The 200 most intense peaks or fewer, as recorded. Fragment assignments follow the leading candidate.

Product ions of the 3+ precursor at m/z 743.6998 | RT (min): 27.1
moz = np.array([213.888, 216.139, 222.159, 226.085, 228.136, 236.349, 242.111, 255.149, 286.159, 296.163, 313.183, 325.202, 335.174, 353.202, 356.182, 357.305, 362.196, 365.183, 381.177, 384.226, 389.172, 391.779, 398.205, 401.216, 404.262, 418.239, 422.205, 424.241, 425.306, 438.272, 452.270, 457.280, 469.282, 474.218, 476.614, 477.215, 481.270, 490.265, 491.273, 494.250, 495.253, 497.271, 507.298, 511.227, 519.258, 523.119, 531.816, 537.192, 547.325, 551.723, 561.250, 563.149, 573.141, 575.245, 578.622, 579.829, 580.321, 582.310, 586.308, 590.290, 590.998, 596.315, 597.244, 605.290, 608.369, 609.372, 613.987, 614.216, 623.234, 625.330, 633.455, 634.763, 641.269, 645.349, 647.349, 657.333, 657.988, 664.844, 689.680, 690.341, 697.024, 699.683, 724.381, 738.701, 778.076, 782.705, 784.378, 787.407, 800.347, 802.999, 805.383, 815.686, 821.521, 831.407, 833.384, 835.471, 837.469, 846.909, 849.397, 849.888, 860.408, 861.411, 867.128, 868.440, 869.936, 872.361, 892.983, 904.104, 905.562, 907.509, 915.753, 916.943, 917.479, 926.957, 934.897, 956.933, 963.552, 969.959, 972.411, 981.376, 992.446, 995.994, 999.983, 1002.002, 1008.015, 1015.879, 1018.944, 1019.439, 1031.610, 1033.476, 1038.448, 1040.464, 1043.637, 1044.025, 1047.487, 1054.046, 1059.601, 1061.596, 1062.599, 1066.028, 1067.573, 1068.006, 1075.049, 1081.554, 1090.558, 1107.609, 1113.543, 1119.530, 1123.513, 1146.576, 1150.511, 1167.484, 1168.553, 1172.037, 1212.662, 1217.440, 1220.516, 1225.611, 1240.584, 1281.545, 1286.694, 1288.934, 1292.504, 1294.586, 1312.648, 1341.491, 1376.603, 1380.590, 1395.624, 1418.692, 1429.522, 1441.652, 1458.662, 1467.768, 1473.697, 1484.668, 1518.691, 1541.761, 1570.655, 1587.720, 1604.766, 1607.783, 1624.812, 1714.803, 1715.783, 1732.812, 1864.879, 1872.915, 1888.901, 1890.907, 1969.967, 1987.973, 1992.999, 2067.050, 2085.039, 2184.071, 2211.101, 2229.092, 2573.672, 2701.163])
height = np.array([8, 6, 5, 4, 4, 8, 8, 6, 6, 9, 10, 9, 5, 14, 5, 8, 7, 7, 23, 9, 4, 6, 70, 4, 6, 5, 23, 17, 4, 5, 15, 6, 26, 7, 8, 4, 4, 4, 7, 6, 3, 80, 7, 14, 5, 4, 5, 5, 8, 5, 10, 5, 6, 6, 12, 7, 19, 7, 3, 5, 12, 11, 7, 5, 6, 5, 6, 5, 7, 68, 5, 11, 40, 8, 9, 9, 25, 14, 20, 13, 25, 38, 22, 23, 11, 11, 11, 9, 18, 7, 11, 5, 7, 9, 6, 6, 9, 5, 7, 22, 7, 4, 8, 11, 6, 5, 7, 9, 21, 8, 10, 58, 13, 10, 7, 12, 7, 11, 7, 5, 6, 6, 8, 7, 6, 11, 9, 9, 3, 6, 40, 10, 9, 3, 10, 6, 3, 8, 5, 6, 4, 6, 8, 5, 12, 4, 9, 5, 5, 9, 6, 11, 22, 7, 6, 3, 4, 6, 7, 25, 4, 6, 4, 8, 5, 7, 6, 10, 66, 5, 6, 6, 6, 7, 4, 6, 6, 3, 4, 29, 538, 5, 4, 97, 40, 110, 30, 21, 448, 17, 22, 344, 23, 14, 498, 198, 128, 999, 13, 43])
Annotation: 365.183: y3, 422.205: y4, 800.347: y7, 1038.448: y9, 1167.484: y10, 1281.545: y11, 641.269: y11++, 1604.766: y14, 1732.812: y15, 1888.901: y17, 1987.973: y18, 2085.039: y19, 242.111: b2, 398.205: b4, 497.271: b5, 625.330: b6, 835.471: b8, 664.844: b12++, 1864.879: b17, 575.245: y10-H2O++, 1376.603: y12-H2O, 1587.720: y14-NH3, 1714.803: y15-H2O, 1715.783: y15-NH3, 1969.967: y18-H2O, 2067.050: y19-H2O, 860.408: b15-NH3++, 1033.476: b19-NH3++, 313.183: a3, 228.136: VQ internal, 384.226: VGVQ internal, 438.272: VQPI internal
Ranked matches:
1. (cam)-SPVGVQPILNEHTFC(cam)AGMSK - highly likely
Elemental formula: C96H153N27O30S2
Calculated monoisotopic mass: 2228.0718 Da
Share of listed intensity explained: 48%
Bonds covered: 14 of 19
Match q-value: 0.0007
Protein: Haptoglobin (HP, P00738)
Location: 326-345
Taxon: Homo sapiens
Observed mass: 2228.078 Da
Stretches of unproven order: P7-I8, F14-A16, M18-K20

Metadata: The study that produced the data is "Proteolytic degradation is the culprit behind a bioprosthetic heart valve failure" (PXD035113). Biological source: Homo sapiens. The enzyme used for digestion was trypsin. Spectra were acquired on maXis.